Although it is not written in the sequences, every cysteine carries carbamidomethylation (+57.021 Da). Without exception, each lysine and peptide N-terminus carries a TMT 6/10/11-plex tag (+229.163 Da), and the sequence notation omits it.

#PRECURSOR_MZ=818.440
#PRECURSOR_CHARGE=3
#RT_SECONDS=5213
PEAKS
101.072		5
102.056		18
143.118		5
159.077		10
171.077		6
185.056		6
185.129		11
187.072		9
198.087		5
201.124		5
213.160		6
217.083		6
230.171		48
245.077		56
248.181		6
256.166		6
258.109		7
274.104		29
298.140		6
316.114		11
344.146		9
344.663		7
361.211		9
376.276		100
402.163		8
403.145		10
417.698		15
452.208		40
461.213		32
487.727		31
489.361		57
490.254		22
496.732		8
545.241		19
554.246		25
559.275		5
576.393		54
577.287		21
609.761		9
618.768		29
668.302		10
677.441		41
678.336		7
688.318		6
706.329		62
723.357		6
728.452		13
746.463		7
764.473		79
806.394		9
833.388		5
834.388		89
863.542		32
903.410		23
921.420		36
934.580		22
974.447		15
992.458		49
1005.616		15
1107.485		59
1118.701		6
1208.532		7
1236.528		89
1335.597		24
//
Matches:
1. MESEQSADEVLAAVSTSLK (99%)
Modified residues: only the fixed ones; Monoisotopic mass: 2452.2773 Da; Share of listed intensity explained: 81%; Bond coverage: 18 of 18; From protein: Ectonucleoside triphosphate diphosphohydrolase 1 (Entpd1, P55772); Protein positions: 139-157; Order not fixed by the main ion series: none
Marked peaks: 376.276 = y1, 834.388 = b5, 1236.528 = b9, 764.473 = y5, 706.329 = b4, 1107.485 = b8, 489.361 = y2, 245.077 = int(DE), 576.393 = y3, 992.458 = b7, 230.171 = intact tag, 677.441 = y4, 921.420 = b6, 863.542 = y6, 274.104 = int(SAD), 1335.597 = b10, 903.410 = b6-H2O, 490.254 = b2, 934.580 = y7, 577.287 = b3, 102.056 = imm. E, 974.447 = b7-H2O, 1005.616 = y8, 316.114 = int(ADE), 185.129 = int(LA), 403.145 = int(SADE), 159.077 = int(SA), 344.146 = int(DEV), 187.072 = int(AD), 361.211 = b1, 806.394 = a5, 402.163 = int(QSAD), 678.336 = a4, 1208.532 = a9, 746.463 = y5-H2O, 258.109 = int(EQ), 1118.701 = y9, 256.166 = int(LAA), 217.083 = int(ES), 688.318 = b4-H2O, 213.160 = int(VL), 559.275 = b3-H2O, 101.072 = imm. Q, 201.124 = int(SL)

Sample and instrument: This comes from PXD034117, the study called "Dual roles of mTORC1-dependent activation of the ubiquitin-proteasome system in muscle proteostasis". Source organism: Mus musculus. Sample details: material: skeletal muscle. Enzyme: trypsin. Recorded on Q Exactive HF.